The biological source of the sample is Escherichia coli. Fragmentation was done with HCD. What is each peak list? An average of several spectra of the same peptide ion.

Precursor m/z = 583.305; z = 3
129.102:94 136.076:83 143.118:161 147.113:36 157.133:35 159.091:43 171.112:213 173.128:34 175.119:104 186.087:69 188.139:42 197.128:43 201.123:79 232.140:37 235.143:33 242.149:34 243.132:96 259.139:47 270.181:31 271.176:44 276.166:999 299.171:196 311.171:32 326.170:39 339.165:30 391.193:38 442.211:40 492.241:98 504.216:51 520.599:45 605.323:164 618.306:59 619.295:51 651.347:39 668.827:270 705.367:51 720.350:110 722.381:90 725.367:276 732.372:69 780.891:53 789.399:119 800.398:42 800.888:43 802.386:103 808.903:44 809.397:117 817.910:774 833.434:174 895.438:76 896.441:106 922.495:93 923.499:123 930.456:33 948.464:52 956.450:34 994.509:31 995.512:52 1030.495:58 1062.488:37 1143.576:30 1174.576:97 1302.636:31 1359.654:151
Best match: IGQLTMRN[Deamidated]LDITDTR, very high
Share of listed intensity explained: 66%
Backbone bonds with an ion: 13 of 14
Source protein: Argininosuccinate synthase (argG, P0A6E4)
Residues: 402-416
Species: Escherichia coli
Residues the ladder does not order: M6-R7
Identified fragments:
- a2, 143.118
- b2, 171.112
- y1, 175.119
- internal GQ, 186.087
- internal QL, 242.149
- y2-NH3, 259.139
- a3, 271.176
- y2, 276.166
- b3, 299.171
- y3, 391.193
- y4, 492.241
- internal TMRN[Deamidated], 504.216
- y5, 605.323
- y10++, 618.306
- y11++, 668.827
- y6, 720.350
- y12++, 725.367
- y13-NH3++, 780.891
- y13++, 789.399
- y14-H2O++, 808.903
- y14-NH3++, 809.397
- y14++, 817.910
- y7, 833.434
- y8-H2O, 930.456
- y8, 948.464
- b10, 1143.576